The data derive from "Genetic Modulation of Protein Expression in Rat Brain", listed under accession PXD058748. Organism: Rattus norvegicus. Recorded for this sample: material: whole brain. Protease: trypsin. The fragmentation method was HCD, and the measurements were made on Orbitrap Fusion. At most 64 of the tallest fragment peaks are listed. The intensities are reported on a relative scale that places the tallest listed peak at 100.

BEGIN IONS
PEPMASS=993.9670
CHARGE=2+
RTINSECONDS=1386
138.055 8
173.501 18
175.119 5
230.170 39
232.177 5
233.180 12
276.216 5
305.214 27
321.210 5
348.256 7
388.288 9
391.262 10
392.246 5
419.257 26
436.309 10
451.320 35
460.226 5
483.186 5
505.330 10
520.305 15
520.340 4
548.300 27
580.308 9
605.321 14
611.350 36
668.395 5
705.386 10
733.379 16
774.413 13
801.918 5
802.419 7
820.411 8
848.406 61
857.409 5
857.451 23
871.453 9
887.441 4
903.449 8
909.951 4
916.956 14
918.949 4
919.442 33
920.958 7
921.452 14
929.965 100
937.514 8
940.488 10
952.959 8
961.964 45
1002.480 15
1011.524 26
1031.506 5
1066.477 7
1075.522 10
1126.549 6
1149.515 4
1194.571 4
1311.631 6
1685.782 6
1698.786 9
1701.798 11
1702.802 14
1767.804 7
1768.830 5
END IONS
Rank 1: (tmtpro)-NEGQDAM(ox)M(ox)YC(cam)K(tmtpro)
Assignment confidence: 99%
Modifications: a TMTpro tag on the N-terminus, oxidation on M7, oxidation on M8, carbamidomethylation on C10 and a TMTpro tag on K11
Formula: C69[13C]14H133N17[15N]4O28S3
Calculated mass: 1985.9142 Da
Error: +2.6 ppm
Explained intensity: 49%
Backbone bonds with an ion: 10 of 10
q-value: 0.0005
From protein: Neuroplastin (Nptn, P97546)
Protein positions: 249-259
Species: Rattus norvegicus
Measured neutral mass: 1985.919 Da
Annotation:
305.214: intact tag
391.262: a1
419.257: b1
451.320: y1
520.305: a2
548.300: b2
605.321: b3
611.350: y2
705.386: a4
733.379: b4
774.413: y3
820.411: a5
848.406: b5
857.451: y4-CH4SO
919.442: b6
921.452: y4
961.964: p-CH4SO^2+
1002.480: b7-CH4SO
1066.477: b7
1075.522: y6-CH4SO
1149.515: b8-CH4SO